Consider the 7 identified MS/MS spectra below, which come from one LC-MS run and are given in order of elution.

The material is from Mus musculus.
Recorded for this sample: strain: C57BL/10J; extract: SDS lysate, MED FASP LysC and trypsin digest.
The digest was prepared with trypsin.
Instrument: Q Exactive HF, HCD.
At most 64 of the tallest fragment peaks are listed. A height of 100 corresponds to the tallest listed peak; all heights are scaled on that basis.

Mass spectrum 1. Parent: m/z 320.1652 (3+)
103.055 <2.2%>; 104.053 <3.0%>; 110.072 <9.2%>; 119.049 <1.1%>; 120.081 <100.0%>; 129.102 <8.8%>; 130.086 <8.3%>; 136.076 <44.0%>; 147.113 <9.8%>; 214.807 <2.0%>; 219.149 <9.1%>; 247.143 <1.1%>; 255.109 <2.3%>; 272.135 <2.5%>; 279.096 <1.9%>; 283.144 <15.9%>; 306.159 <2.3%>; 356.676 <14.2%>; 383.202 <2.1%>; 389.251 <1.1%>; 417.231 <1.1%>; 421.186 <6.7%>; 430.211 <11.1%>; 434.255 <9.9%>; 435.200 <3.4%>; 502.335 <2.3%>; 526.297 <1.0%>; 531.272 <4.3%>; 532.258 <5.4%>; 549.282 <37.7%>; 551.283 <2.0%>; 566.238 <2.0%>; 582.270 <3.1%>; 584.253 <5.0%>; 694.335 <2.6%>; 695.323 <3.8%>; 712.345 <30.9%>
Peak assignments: 147.113 y(1) +K | 434.255 y(3) +RM | 549.282 y(4) +D | 712.345 y(5) +Y | 356.676 y(5)²⁺ | 430.211 y(6)²⁺ +F | 247.143 b(2) +VF | 129.102 y(1)-H2O | 130.086 y(1)-NH3 | 417.231 y(3)-NH3 | 531.272 y(4)-H2O | 532.258 y(4)-NH3 | 694.335 y(5)-H2O | 695.323 y(5)-NH3 | 219.149 a(2) | 272.135 int. DR | 279.096 int. YD | 435.200 int. YDR | 566.238 int. YDRM | 582.270 int. FYDR | 104.053 imm(M) | 120.081 imm(F) | 136.076 imm(Y)
Interpretation: VFYDRMK
Conf.: 99%
Residues whose order the peaks leave open: R5-M6

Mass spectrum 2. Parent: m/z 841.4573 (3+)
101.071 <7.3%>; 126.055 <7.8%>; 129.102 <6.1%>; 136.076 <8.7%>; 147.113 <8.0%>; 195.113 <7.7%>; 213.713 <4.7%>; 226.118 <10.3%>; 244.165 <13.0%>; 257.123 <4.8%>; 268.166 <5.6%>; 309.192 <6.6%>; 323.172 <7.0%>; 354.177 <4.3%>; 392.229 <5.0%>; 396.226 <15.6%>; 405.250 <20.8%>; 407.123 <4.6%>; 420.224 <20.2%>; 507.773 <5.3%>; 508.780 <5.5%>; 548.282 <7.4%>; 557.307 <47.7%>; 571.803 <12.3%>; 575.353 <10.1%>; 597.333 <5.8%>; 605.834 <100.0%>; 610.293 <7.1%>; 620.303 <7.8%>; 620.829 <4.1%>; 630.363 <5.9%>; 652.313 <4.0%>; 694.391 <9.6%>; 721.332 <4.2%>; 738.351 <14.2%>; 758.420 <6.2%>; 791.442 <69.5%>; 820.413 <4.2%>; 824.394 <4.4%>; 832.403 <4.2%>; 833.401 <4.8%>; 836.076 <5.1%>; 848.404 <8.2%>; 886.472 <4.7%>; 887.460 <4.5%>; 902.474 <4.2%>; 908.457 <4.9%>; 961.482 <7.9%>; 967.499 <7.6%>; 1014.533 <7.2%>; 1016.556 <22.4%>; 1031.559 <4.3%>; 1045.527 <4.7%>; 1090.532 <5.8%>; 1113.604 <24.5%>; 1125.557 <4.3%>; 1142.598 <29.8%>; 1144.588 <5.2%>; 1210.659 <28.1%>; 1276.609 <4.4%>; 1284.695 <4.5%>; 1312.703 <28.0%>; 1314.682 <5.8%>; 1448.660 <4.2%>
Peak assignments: 147.113 y(1) +K | 244.165 y(2) +P | 597.333 y(5) +PQQ | 694.391 y(6) +P | 791.442 y(7) +P | 396.226 y(7)²⁺ | 1016.556 y(9) +PQ | 508.780 y(9)²⁺ | 1113.604 y(10) +P | 557.307 y(10)²⁺ | 1210.659 y(11) +P | 605.834 y(11)²⁺ | 268.166 b(3) +GLP | 575.353 b(6) +PPL | 1312.703 b(12) | 129.102 y(1)-H2O | 902.474 y(8)-NH3 | 195.113 int. PP | 226.118 int. PQ | 257.123 int. QQ | 323.172 int. QPP | 354.177 int. PQQ | 405.250 int. LPPP | 420.224 int. QPPP | 548.282 int. PPPQQ | 610.293 int. PQQQQ | 630.363 int. PPPLPQ | 738.351 int. PQQQQQ | 101.071 imm(Q)
Interpretation: GLPPPLPQQQQQPPPQPPPQQPK
Conf.: 90%
Residues whose order the peaks leave open: G1-P3, P4-L6, P7-Q12, P15-Q16, P19-Q21

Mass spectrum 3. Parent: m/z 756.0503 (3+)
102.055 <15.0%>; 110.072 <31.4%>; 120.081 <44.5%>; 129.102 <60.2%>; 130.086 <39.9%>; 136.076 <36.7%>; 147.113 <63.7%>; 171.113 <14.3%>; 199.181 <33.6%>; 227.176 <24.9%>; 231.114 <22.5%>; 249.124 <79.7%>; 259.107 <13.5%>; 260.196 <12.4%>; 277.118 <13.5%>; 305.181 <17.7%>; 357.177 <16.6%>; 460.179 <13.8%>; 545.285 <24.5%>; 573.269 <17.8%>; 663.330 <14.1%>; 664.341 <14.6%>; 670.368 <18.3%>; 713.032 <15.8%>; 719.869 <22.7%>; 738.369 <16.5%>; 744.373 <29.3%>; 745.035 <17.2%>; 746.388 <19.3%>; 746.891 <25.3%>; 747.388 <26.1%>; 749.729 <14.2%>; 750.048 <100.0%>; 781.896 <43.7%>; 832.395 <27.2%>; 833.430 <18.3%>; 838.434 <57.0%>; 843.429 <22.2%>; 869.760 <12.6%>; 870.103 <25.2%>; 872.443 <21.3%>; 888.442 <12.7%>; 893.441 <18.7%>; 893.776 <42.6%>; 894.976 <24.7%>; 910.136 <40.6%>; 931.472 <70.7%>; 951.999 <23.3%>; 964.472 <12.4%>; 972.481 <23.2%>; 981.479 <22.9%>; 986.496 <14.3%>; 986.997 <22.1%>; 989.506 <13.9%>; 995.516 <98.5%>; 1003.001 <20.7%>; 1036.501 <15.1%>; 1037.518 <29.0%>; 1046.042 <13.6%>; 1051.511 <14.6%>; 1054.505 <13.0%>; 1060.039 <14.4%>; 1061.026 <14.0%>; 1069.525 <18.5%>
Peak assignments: 147.113 y(1) +K | 305.181 y(3) +SA | 545.285 y(9)²⁺ | 738.369 y(13)²⁺ | 781.896 y(14)²⁺ +S | 838.434 y(15)²⁺ +I | 894.976 y(16)²⁺ +L | 951.999 y(17)²⁺ +N | 995.516 y(18)²⁺ +S | 713.032 y(19)³⁺ +F | 277.118 b(2) +EF | 981.479 b(17)²⁺ | 129.102 y(1)-H2O | 130.086 y(1)-NH3 | 986.496 y(18)-H2O²⁺ | 986.997 y(18)-NH3²⁺ | 1060.039 y(19)-H2O²⁺ | 259.107 b(2)-H2O | 460.179 b(4)-H2O | 573.269 b(5)-H2O | 972.481 b(17)-H2O²⁺ | 1051.511 b(19)-H2O²⁺ | 102.055 a(1) | 249.124 a(2) | 750.048 prec-H2O³⁺ | 171.113 int. LG | 199.181 int. LI-CO | 227.176 int. LI | 120.081 imm(F)
Interpretation: EFSNLISLGTDRRLDEDSAK
Conf.: 90%
Residues whose order the peaks leave open: L8-D11, R12-D17, S18-A19

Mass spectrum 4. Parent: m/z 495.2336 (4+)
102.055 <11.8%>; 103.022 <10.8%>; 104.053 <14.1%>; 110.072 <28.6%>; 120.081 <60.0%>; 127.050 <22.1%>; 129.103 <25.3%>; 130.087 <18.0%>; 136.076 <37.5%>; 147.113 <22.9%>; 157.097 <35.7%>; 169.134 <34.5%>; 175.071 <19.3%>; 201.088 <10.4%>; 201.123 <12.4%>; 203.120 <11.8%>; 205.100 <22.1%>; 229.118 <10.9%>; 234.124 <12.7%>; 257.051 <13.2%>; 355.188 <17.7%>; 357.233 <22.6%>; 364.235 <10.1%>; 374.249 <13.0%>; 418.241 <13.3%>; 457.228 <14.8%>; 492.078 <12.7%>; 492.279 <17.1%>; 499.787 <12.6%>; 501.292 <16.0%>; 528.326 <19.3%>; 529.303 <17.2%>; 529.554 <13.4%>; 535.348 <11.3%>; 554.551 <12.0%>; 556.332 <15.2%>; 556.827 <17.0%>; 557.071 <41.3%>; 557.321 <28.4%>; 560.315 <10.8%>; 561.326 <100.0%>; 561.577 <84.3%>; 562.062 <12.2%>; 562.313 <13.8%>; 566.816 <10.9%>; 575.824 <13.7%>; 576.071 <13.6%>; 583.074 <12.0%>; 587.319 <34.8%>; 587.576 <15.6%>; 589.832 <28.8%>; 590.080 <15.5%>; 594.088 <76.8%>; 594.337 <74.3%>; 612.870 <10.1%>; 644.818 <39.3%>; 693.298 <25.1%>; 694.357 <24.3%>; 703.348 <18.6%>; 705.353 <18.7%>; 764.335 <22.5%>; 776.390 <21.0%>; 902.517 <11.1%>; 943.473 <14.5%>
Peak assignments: 147.113 y(1) +K | 418.241 y(3) +DR | 693.298 y(6) +CGD | 764.335 y(7) +A | 129.103 y(1)-H2O | 130.087 y(1)-NH3 | 102.055 imm(E) | 120.081 imm(F) | 136.076 imm(Y)
Interpretation: GDYFRYLAEVACGDDRK
Conf.: 90%
Residues whose order the peaks leave open: G1-V10, C12-D14, D15-R16

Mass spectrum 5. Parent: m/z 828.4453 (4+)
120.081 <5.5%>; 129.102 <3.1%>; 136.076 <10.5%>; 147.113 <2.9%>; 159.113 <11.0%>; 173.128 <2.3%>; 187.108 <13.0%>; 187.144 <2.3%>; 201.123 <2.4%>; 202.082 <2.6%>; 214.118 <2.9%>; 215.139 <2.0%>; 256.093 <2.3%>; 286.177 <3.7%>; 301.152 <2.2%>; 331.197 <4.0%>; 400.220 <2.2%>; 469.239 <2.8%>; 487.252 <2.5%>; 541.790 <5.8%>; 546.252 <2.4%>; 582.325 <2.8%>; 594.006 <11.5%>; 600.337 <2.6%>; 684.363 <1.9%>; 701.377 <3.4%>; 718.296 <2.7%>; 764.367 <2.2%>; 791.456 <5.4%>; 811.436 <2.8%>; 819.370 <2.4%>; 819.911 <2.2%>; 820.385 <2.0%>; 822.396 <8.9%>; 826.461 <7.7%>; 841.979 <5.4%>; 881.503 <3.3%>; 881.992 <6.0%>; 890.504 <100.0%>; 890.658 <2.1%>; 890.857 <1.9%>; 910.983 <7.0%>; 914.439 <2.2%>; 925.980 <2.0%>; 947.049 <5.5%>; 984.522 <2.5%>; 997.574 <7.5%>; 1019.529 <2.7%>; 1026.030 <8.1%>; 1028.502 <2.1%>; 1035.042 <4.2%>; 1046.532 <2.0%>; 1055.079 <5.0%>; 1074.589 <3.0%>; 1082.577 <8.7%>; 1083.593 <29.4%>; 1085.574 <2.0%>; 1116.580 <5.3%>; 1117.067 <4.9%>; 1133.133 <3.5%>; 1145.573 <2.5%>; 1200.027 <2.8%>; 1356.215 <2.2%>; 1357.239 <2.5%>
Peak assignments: 147.113 y(1) +K | 791.456 y(14)²⁺ | 841.979 y(15)²⁺ +T | 890.504 y(16)²⁺ +P | 594.006 y(16)³⁺ | 947.049 y(17)²⁺ +L | 997.574 y(18)²⁺ +T | 1055.079 y(19)²⁺ +D | 1083.593 y(20)²⁺ +G | 1133.133 y(21)²⁺ +V | 1356.215 y(26)²⁺ | 187.108 b(2) +SV | 286.177 b(3) +V | 400.220 b(4) +N | 487.252 b(5) +S | 600.337 b(6) +I | 701.377 b(7) +T | 1145.573 b(12) | 129.102 y(1)-H2O | 881.503 y(16)-H2O²⁺ | 881.992 y(16)-NH3²⁺ | 1074.589 y(20)-H2O²⁺ | 469.239 b(5)-H2O | 582.325 b(6)-H2O | 684.363 b(7)-NH3 | 1028.502 b(11)-H2O | 159.113 a(2) | 173.128 int. SI-CO | 187.144 int. IT-CO | 201.123 int. SI | 202.082 int. NS | 214.118 int. VN | 215.139 int. IT | 301.152 int. VNS
Interpretation: SVVNSITGSSNVGDTLPTGQLSNIPWRRAGVK
Conf.: 90%
Residues whose order the peaks leave open: S1-V2, G8-N11, G19-V31

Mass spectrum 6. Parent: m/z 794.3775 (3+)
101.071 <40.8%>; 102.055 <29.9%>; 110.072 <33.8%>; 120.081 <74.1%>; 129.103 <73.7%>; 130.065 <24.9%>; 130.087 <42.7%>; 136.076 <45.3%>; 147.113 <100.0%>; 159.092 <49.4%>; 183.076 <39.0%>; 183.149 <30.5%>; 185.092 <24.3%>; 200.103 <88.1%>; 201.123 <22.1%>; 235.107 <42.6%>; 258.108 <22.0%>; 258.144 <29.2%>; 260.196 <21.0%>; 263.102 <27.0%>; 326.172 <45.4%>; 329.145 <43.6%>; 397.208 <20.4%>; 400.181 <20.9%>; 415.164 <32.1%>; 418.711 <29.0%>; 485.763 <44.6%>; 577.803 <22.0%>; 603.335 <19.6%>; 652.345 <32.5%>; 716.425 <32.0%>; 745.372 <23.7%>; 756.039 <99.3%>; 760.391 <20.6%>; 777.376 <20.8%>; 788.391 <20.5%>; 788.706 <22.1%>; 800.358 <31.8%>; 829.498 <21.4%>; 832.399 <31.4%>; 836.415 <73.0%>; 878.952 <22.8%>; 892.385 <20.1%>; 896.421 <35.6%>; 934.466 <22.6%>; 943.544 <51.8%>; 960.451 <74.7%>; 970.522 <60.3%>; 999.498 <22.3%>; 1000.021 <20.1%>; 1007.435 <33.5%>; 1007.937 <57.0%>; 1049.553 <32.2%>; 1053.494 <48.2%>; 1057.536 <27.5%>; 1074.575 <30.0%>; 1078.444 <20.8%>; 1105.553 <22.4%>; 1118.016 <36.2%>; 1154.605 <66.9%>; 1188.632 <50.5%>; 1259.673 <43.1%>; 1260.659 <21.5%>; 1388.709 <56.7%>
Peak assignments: 147.113 y(1) +K | 652.345 y(10)²⁺ | 745.372 y(12)²⁺ +AD | 756.039 y(18)³⁺ | 892.385 b(7) | 1078.444 b(9) +AD | 896.421 b(15)²⁺ | 960.451 b(16)²⁺ +Q | 1053.494 b(17)²⁺ +W | 1118.016 b(18)²⁺ +E | 129.103 y(1)-H2O | 130.087 y(1)-NH3 | 258.144 y(2)-H2O | 201.123 a(2) | 788.706 prec-NH3³⁺ | 101.071 imm(Q) | 102.055 imm(E) | 136.076 imm(Y) | 159.092 imm(W)
Interpretation: DIRDYNDADMARLLEQWEK
Conf.: 90%
Residues whose order the peaks leave open: I2-D7, A8-D9, M10-E15

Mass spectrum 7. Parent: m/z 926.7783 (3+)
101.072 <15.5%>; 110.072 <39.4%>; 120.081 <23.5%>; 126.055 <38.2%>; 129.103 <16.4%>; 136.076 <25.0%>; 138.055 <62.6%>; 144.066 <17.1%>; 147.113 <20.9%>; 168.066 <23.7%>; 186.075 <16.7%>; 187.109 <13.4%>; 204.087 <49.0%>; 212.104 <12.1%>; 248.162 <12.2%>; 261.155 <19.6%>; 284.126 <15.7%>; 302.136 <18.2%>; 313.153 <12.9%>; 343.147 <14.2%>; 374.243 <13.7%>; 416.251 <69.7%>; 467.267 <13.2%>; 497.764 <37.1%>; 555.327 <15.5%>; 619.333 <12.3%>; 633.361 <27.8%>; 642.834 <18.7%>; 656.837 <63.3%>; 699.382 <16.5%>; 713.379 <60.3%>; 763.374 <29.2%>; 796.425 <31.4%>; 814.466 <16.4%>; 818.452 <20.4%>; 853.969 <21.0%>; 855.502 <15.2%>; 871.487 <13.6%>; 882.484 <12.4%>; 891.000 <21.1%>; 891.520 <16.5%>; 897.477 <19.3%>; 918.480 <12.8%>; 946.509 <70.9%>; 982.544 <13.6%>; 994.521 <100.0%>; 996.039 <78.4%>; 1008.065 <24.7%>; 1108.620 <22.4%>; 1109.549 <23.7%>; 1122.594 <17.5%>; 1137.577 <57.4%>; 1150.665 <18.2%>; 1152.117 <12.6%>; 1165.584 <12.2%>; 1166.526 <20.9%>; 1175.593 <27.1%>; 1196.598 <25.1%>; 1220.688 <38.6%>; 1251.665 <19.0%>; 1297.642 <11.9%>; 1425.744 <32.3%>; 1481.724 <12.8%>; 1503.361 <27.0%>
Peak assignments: 147.113 y(1) +K | 261.155 y(3) +GG | 374.243 y(4) +L | 633.361 y(7) +TSA | 796.425 y(8) +Y | 897.477 y(9) +T | 994.521 y(10) +P | 497.764 y(10)²⁺ | 1109.549 y(11) +D | 1196.598 y(12) +S | 1297.642 y(13) +T | 1165.584 y(22)²⁺ | 187.109 b(2) +VS | 302.136 b(3) +D | 1122.594 b(10) | 1251.665 b(11) +E | 1481.724 b(13) +DD | 129.103 y(1)-H2O | 284.126 b(3)-H2O | 120.081 imm(F) | 136.076 imm(Y)
Interpretation: VSDFGLSRFLEDDTSDPTYTSALGGK
Conf.: 99%
Residues whose order the peaks leave open: V1-S2, G5-L10, T20-A22